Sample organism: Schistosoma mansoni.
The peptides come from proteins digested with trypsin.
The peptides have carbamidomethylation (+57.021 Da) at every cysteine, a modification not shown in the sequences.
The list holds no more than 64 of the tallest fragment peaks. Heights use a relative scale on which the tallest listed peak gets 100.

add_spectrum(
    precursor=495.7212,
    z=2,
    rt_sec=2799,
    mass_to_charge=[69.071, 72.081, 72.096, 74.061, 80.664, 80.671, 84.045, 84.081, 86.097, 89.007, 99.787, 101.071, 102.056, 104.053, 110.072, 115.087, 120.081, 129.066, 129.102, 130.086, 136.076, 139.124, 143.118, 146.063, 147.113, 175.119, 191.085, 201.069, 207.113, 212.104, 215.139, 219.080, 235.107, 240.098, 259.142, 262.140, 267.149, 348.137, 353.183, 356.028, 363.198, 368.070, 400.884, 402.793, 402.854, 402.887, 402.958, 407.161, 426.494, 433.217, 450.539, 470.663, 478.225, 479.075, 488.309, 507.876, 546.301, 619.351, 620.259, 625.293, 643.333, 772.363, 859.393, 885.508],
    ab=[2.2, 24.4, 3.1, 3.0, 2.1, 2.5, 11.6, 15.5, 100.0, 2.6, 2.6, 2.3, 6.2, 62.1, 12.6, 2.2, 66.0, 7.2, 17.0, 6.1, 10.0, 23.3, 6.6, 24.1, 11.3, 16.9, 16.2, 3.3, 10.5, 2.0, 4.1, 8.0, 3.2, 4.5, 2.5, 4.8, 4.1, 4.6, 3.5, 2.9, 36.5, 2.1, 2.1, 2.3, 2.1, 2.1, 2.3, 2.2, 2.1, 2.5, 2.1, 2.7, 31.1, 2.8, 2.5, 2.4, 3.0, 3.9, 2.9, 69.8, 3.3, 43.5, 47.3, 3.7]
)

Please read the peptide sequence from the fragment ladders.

The uncharged mass of the precursor at m/z 495.7212 (2+) is 989.428 Da.

y series, read from the C-terminus, starting from water plus a proton (19.018):
y1 175.119: +156.101 = R
y3 363.198: +188.079 = a gap (could be G + M, or S + T, in either order)
y4 478.225: +115.027 = D
y5 625.293: +147.068 = F
y6 772.363: +147.070 = F
y7 859.393: +87.030 = S
Beyond the last y ion, up to the whole peptide (MH+): 131.04 = M

What the steps support is MSFFD<188.079>R; they leave the rest open.

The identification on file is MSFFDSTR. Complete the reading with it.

ST weighs 188.080, for the gap of 188.079.
Whole peptide: calculated 989.428 Da, measured 989.428.

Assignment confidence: high, 99%
Assignments: imm T = 74.061; imm M = 104.053; imm F = 120.081; y1 = 175.119; a2 = 191.085; b2-H2O = 201.069; internal SF-CO = 207.113; b2 = 219.080; internal SF = 235.107; y2-NH3 = 259.142; b3-H2O = 348.137; y3 = 363.198; y4 = 478.225; y5 = 625.293; y6 = 772.363; y7 = 859.393